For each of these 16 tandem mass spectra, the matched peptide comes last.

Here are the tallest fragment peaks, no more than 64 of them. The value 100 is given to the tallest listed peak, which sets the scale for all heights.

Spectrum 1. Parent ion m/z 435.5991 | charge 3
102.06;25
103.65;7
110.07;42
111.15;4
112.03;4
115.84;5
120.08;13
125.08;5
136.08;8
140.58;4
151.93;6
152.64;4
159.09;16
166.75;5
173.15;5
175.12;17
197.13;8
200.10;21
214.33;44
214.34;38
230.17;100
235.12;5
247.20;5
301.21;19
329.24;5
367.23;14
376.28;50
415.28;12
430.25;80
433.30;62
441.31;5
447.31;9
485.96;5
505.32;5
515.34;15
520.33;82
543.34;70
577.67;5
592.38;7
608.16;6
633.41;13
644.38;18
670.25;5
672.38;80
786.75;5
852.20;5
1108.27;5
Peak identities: 376.28 y1 | 433.30 y2 | 520.33 y3 | 633.41 y4 | 301.21 b1 | 430.25 b2 | 543.34 b3 | 672.38 b4 | 515.34 a3 | 644.38 a4 | 102.06 imm(E) | 230.17 whole tag
Rank 1: [TMT6plex]-AELEISGK[TMT6plex] - 0.99

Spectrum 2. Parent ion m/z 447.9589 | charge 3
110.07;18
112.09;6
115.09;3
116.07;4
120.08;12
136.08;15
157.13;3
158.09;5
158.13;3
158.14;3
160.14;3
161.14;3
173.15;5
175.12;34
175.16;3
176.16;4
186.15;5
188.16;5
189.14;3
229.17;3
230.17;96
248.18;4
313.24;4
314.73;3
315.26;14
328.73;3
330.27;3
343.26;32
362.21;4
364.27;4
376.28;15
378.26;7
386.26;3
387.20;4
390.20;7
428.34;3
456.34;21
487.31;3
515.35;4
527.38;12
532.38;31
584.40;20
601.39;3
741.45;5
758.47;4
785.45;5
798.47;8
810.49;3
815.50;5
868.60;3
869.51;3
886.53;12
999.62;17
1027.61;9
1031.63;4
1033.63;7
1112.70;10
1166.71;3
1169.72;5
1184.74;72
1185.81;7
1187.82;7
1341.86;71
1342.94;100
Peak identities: 175.12 y1 | 532.38 y2 | 758.47 y4 | 815.50 y5 | 886.53 y6 | 999.62 y7 | 343.26 b1 | 456.34 b2 | 527.38 b3 | 584.40 b4 | 810.49 b6 | 158.09 y1-NH3 | 515.35 y2-NH3 | 741.45 y4-NH3 | 798.47 y5-NH3 | 869.51 y6-NH3 | 315.26 a1 | 428.34 a2 | 1341.86 p | 112.09 imm(R-NH3) | 230.17 whole tag
Rank 1: [TMT6plex]-LIAGPEK[TMT6plex]R - 0.99

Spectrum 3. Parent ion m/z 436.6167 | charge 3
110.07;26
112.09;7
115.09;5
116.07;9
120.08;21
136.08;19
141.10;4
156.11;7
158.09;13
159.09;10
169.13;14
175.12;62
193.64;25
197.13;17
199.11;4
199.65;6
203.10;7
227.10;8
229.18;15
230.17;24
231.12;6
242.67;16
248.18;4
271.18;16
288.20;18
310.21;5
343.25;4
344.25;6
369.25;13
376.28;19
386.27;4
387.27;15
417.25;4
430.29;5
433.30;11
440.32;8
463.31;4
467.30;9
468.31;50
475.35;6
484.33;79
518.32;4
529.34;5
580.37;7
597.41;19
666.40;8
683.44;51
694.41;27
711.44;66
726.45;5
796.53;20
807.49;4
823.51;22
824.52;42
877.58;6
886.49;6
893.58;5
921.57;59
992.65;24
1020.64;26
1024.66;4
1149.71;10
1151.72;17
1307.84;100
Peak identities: 175.12 y1 | 288.20 y2 | 387.27 y3 | 484.33 y4 | 242.67 y4(2+) | 597.41 y5 | 726.45 y6 | 823.51 y7 | 386.27 b1 | 193.64 b1(2+) | 711.44 b4 | 824.52 b5 | 921.57 b6 | 1020.64 b7 | 158.09 y1-NH3 | 271.18 y2-NH3 | 467.30 y4-NH3 | 468.31 b2-NH3 | 694.41 b4-NH3 | 807.49 b5-NH3 | 683.44 a4 | 796.53 a5 | 893.58 a6 | 992.65 a7 | 1307.84 p | 169.13 internal VP-CO | 197.13 internal VP | 199.11 internal PE-CO | 227.10 internal PE | 310.21 internal LPV | 112.09 imm(R-NH3) | 230.17 whole tag
Rank 1: [TMT6plex]-RVPELPVIR - 0.99

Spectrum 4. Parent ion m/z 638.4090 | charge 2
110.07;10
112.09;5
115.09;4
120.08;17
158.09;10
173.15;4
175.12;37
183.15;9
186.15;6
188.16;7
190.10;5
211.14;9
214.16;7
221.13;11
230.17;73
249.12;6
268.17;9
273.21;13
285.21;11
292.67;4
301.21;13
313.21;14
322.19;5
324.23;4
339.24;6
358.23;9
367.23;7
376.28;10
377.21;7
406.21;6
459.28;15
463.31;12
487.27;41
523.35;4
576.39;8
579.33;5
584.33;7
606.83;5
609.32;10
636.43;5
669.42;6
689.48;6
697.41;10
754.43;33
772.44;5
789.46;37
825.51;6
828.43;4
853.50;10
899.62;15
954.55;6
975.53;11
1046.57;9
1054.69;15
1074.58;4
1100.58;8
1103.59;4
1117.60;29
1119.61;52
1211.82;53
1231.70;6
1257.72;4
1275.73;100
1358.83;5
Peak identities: 376.28 y1 | 463.31 y2 | 576.39 y3 | 689.48 y4 | 899.62 y6 | 377.21 b1 | 523.35 b3-CH4SO | 636.43 b4-CH4SO | 230.17 whole tag
Rank 1: [TMT6plex]-M[Oxidation]PILISK[TMT6plex] - 0.90

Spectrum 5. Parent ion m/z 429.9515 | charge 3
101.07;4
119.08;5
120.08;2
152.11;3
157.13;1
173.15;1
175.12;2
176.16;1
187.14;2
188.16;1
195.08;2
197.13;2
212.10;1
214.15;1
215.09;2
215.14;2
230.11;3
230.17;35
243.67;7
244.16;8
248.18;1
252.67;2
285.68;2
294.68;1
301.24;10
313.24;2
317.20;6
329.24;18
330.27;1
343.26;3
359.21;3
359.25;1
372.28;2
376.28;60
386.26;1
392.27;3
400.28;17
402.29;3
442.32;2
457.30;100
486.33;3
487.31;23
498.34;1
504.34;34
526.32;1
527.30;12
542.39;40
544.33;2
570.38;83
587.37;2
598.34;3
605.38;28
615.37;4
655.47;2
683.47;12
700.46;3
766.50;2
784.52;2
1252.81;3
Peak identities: 376.28 y1 | 504.34 y2 | 252.67 y2(2+) | 605.38 y3 | 329.24 b1 | 400.28 b2 | 457.30 b3 | 570.38 b4 | 683.47 b5 | 784.52 b6 | 359.25 y1-NH3 | 486.33 y2-H2O | 487.31 y2-NH3 | 244.16 y2-NH3(2+) | 587.37 y3-H2O | 294.68 y3-NH3(2+) | 700.46 y4-H2O | 766.50 b6-H2O | 301.24 a1 | 372.28 a2 | 542.39 a4 | 655.47 a5 | 187.14 internal LT-CO | 197.13 internal LT-H2O | 212.10 internal TQ-H2O | 215.14 internal LT | 230.11 internal TQ | 101.07 imm(Q) | 230.17 whole tag
Rank 1: [TMT6plex]-VAGLLTQK[TMT6plex] - 0.99

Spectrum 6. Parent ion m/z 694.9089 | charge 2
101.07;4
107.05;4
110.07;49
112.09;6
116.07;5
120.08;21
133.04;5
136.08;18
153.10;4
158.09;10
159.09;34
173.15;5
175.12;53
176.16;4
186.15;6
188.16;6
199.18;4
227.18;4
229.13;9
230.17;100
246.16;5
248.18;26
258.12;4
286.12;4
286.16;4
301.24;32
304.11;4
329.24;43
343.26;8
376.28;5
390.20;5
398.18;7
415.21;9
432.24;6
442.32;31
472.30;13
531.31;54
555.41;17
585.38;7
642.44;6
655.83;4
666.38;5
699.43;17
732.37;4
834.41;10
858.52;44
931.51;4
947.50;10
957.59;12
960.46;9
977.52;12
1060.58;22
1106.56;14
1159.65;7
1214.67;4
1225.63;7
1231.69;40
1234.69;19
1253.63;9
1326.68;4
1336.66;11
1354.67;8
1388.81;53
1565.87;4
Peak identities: 175.12 y1 | 246.16 y2 | 432.24 y3 | 531.31 y4 | 834.41 y7 | 947.50 y8 | 1060.58 y9 | 329.24 b1 | 442.32 b2 | 555.41 b3 | 642.44 b4 | 858.52 b6 | 957.59 b7 | 158.09 y1-NH3 | 229.13 y2-NH3 | 415.21 y3-NH3 | 301.24 a1 | 1388.81 p | 199.18 internal LI-CO | 227.18 internal LI | 258.12 internal WA | 286.16 internal VW | 304.11 internal STD | 112.09 imm(R-NH3) | 159.09 imm(W) | 230.17 whole tag
Rank 1: [TMT6plex]-VLISTDVWAR - 0.99

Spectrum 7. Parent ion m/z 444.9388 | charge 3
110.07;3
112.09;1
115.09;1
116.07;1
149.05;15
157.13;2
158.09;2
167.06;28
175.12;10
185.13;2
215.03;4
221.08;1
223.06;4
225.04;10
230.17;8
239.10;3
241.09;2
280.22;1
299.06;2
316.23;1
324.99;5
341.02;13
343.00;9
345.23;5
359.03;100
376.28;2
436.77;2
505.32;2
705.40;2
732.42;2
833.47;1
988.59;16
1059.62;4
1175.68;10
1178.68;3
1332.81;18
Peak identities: 175.12 y1 | 345.23 y3 | 988.59 b5 | 1059.62 b6 | 158.09 y1-NH3 | 112.09 imm(R-NH3) | 230.17 whole tag
Rank 1: [TMT6plex]-K[TMT6plex]QGTDAVR - 0.90

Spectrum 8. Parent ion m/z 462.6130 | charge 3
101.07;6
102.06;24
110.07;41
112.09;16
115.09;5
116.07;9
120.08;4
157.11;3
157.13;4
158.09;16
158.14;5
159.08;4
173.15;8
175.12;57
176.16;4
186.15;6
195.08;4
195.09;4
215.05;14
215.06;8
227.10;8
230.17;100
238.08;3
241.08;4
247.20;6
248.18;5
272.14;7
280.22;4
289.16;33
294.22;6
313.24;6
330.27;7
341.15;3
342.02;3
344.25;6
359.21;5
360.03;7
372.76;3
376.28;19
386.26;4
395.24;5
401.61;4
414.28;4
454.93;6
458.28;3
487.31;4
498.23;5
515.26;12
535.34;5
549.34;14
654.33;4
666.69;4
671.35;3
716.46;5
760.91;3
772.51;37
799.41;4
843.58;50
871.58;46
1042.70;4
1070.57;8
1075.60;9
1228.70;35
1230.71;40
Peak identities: 175.12 y1 | 289.16 y2 | 515.26 y4 | 671.35 y6 | 799.41 y7 | 294.22 b1(2+) | 772.51 b3 | 871.58 b4 | 549.34 b6(2+) | 157.11 y1-H2O | 158.09 y1-NH3 | 272.14 y2-NH3 | 498.23 y4-NH3 | 654.33 y6-NH3 | 843.58 a4 | 341.15 internal PEN | 101.07 imm(Q) | 102.06 imm(E) | 112.09 imm(R-NH3) | 230.17 whole tag
Rank 1: [TMT6plex]-K[TMT6plex]QGVPENR - 0.99

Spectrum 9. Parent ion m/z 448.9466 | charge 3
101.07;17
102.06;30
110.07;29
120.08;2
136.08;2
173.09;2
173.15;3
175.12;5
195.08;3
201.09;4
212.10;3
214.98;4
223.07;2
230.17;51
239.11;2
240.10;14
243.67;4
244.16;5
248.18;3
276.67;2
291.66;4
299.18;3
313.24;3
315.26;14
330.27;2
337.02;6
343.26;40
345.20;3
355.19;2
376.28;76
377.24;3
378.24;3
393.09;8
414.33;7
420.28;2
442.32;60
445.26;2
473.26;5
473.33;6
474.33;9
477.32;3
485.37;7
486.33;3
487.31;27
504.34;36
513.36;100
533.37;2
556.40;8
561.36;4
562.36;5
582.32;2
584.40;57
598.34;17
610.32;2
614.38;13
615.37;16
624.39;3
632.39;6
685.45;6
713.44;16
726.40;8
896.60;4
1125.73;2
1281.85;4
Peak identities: 376.28 y1 | 504.34 y2 | 632.39 y3 | 343.26 b1 | 442.32 b2 | 513.36 b3 | 584.40 b4 | 713.44 b5 | 486.33 y2-H2O | 487.31 y2-NH3 | 244.16 y2-NH3(2+) | 614.38 y3-H2O | 615.37 y3-NH3 | 315.26 a1 | 414.33 a2 | 485.37 a3 | 556.40 a4 | 685.45 a5 | 173.09 internal AE-CO | 201.09 internal AE | 101.07 imm(Q) | 102.06 imm(E) | 230.17 whole tag
Rank 1: [TMT6plex]-LVAAEQQK[TMT6plex] - 0.99

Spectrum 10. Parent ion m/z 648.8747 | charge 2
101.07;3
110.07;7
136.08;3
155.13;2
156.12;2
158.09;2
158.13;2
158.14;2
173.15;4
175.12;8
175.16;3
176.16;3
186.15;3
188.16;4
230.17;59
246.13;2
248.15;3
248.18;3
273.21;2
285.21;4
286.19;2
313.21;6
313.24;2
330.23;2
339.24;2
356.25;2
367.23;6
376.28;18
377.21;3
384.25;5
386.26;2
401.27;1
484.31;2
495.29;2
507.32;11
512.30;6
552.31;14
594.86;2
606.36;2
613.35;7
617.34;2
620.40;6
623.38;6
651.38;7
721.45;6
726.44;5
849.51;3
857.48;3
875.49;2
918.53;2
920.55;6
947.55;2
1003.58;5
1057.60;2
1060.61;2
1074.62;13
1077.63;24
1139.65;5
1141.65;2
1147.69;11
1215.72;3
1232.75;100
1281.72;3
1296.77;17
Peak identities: 376.28 y1 | 507.32 y2 | 620.40 y3 | 721.45 y4 | 849.51 y5 | 920.55 y6 | 377.21 b1 | 384.25 b2-CH4SO | 512.30 b3-CH4SO | 613.35 b4-CH4SO | 726.44 b5-CH4SO | 857.48 b6-CH4SO | 101.07 imm(Q) | 230.17 whole tag
Rank 1: [TMT6plex]-M[Oxidation]AQTIMK[TMT6plex] - 0.90

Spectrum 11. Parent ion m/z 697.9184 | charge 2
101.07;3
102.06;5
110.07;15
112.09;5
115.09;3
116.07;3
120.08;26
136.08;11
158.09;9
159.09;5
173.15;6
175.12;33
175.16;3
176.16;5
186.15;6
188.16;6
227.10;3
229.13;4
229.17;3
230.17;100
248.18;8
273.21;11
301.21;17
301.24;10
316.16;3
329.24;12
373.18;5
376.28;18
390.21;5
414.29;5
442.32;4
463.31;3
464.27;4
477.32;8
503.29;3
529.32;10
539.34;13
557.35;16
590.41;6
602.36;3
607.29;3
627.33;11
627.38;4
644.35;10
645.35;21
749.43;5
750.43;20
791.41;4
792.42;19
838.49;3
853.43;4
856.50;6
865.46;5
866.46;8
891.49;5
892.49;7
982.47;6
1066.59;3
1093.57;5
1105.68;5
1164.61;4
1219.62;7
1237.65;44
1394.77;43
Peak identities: 376.28 y1 | 539.34 y2 | 838.49 y5 | 1066.59 y7 | 329.24 b1 | 442.32 b2 | 557.35 b3 | 856.50 b6 | 301.24 a1 | 136.08 imm(Y) | 230.17 whole tag
Rank 1: [TMT6plex]-VLDIADYK[TMT6plex] - 0.90

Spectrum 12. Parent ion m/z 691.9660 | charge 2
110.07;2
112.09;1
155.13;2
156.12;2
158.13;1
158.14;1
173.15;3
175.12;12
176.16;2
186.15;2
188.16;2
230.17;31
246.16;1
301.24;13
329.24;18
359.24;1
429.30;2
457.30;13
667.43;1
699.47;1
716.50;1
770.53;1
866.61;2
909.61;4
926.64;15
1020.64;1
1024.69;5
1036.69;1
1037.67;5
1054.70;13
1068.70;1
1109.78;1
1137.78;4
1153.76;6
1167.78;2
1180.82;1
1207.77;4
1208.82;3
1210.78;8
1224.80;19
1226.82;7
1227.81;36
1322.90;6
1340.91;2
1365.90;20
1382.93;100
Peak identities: 175.12 y1 | 246.16 y2 | 359.24 y3 | 716.50 y4 | 926.64 y6 | 1054.70 y7 | 329.24 b1 | 457.30 b2 | 667.43 b4 | 1024.69 b5 | 1137.78 b6 | 1208.82 b7 | 699.47 y4-NH3 | 909.61 y6-NH3 | 1037.67 y7-NH3 | 301.24 a1 | 429.30 a2 | 1109.78 a6 | 1180.82 a7 | 1382.93 p | 112.09 imm(R-NH3) | 230.17 whole tag
Rank 1: [TMT6plex]-VQPIK[TMT6plex]LAR - 0.99

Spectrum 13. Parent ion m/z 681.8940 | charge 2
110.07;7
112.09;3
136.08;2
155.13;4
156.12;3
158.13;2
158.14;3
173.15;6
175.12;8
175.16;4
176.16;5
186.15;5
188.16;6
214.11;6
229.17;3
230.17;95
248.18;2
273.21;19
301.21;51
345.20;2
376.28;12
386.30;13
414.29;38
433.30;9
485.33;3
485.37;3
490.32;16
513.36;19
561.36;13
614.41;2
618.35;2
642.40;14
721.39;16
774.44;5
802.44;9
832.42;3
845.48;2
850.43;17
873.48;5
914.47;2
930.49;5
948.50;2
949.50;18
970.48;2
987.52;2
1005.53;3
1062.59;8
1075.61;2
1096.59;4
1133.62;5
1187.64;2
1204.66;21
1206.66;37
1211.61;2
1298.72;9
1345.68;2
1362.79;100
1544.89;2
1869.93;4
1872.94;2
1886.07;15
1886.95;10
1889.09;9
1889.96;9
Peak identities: 376.28 y1 | 433.30 y2 | 490.32 y3 | 561.36 y4 | 721.39 y5 | 850.43 y6 | 949.50 y7 | 1062.59 y8 | 301.21 b1 | 414.29 b2 | 513.36 b3 | 642.40 b4 | 802.44 b5 | 873.48 b6 | 930.49 b7 | 987.52 b8 | 832.42 y6-H2O | 273.21 a1 | 386.30 a2 | 485.37 a3 | 614.41 a4 | 774.44 a5 | 845.48 a6 | 1362.79 p | 230.17 whole tag
Rank 1: [TMT6plex]-AIVEC[Carbamidomethyl]AGGK[TMT6plex] - 0.99

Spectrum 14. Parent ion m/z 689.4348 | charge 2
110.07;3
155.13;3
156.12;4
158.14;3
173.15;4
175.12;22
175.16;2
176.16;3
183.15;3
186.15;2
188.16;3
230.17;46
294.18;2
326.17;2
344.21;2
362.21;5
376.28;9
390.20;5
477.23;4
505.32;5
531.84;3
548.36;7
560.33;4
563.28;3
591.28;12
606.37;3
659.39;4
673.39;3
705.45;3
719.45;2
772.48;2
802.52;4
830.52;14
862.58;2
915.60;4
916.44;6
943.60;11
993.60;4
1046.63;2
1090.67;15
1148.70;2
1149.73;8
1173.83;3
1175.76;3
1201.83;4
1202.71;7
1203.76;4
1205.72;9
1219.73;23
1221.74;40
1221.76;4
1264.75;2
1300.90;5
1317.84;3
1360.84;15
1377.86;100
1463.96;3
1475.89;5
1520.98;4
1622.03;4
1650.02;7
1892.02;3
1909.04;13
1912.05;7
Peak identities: 175.12 y1 | 548.36 y4 | 344.21 b1 | 830.52 b3 | 943.60 b4 | 1090.67 b5 | 1203.76 b6 | 659.39 y5-H2O | 802.52 a3 | 915.60 a4 | 1175.76 a6 | 1377.86 p | 230.17 whole tag
Rank 1: [TMT6plex]-NK[TMT6plex]EIFLR - 0.95

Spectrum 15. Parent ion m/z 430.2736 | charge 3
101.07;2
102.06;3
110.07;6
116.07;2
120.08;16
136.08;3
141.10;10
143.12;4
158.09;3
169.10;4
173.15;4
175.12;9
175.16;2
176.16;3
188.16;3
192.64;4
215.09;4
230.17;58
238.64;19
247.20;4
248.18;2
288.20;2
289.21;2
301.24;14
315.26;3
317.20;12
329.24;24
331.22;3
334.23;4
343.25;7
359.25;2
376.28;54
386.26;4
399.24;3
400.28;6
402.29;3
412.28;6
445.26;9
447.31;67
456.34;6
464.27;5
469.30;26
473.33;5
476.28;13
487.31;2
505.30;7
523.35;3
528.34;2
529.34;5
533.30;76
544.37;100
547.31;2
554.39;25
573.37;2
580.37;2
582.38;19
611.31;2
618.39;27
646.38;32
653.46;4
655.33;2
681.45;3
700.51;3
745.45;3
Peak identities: 376.28 y1 | 447.31 y2 | 544.37 y3 | 329.24 b1 | 476.28 b2 | 533.30 b3 | 646.38 b4 | 745.45 b5 | 359.25 y1-NH3 | 412.28 b2-CH4SO | 469.30 b3-CH4SO | 582.38 b4-CH4SO | 681.45 b5-CH4SO | 301.24 a1 | 505.30 a3 | 618.39 a4 | 141.10 internal PA-CO | 169.10 internal PA | 230.17 whole tag
Rank 1: [TMT6plex]-VM[Oxidation]GLVPAK[TMT6plex] - 0.99

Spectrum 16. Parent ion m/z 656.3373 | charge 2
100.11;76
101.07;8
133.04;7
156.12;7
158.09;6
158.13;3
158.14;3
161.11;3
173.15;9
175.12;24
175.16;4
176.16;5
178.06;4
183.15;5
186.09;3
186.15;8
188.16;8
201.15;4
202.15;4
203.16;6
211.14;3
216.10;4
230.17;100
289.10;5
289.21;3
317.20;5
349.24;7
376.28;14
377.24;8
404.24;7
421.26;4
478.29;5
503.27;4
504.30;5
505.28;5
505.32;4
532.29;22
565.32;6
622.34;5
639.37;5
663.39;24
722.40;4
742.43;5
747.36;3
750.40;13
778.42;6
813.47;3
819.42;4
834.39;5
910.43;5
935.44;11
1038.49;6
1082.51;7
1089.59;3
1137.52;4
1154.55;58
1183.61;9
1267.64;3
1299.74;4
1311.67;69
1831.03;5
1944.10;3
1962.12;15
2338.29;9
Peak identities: 175.12 y1 | 747.36 y6 | 834.39 y7 | 935.44 y8 | 377.24 b1 | 478.29 b2 | 565.32 b3 | 622.34 b4 | 750.40 b5 | 910.43 b6 | 1038.49 b7 | 158.09 y1-NH3 | 349.24 a1 | 722.40 a5 | 1311.67 p | 101.07 imm(Q) | 133.04 imm(C(cam)) | 230.17 whole tag
Rank 1: [TMT6plex]-FTSGQC[Carbamidomethyl]QVR - 0.90

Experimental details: Sample from Homo sapiens. Tryptic digestion, TMT 10-plex labelling of eight samples, pooling, basic reversed-phase HPLC into 12 fractions; each fraction analysed directly for proteome and after phosphopeptide enrichment; HCD on Q Exactive HF-X; MaxQuant/Andromeda peak lists. Cleaved with trypsin. The peptides were measured on Q Exactive HF-X. Peaks come from MaxQuant's processed lists, in which most multiply charged fragments are given as 1+.